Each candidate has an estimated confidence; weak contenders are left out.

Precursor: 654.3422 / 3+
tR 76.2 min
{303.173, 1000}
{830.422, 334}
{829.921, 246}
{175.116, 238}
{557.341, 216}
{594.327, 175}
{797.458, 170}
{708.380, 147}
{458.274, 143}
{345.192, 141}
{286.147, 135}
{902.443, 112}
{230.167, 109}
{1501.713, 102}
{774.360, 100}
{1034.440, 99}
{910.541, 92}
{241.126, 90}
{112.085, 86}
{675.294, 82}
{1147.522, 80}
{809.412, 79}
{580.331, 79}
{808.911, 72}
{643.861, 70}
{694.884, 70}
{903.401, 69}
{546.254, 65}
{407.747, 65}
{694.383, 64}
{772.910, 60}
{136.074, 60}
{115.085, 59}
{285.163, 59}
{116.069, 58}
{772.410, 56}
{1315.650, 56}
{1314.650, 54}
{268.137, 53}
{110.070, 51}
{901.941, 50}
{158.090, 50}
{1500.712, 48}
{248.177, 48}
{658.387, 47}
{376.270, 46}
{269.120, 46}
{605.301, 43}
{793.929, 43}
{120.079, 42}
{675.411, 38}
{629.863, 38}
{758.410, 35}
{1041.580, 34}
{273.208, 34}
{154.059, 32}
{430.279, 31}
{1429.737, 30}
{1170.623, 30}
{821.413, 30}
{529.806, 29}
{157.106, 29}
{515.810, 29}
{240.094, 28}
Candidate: (tmt)-DLVTRLMEVEQDQR
How sure: very strong, 99%
Elemental formula: C79[13C]4H142N23[15N]O28S
Theoretical neutral mass: 1960.0251 Da
Intensity explained: 74%
Taxon: Mus musculus
Neutral mass: 1960.005 Da
Peak labels: 175.12 (y1), 303.17 (y2), 546.25 (y4), 675.29 (y5), 774.36 (y6), 903.40 (y7), 1034.44 (y8), 1147.52 (y9), 808.91 (y13++), 345.19 (b1), 458.27 (b2), 557.34 (b3), 658.39 (b4), 407.75 (b5++), 529.81 (b7++), 594.33 (b8++), 643.86 (b9++), 708.38 (b10++), 772.41 (b11++), 829.92 (b12++), 157.11 (y1-H2O), 158.09 (y1-NH3), 285.16 (y2-H2O), 286.15 (y2-NH3), 797.46 (b5-NH3), 910.54 (b6-NH3), 1041.58 (b7-NH3), 1170.62 (b8-NH3), 821.41 (b12-NH3++), 430.28 (a2), 112.09 (immonium R-NH3), 230.17 (tag ion), 772.91 (b11++ isotope), 809.41 (y13++ isotope), 830.42 (b12++ isotope)

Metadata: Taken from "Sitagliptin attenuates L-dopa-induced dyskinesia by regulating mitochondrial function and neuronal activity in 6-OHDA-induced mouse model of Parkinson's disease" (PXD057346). The origin of the sample is Mus musculus. Peptides were produced with trypsin as the protease. MS/MS on Orbitrap Exploris 240, fragmentation by HCD.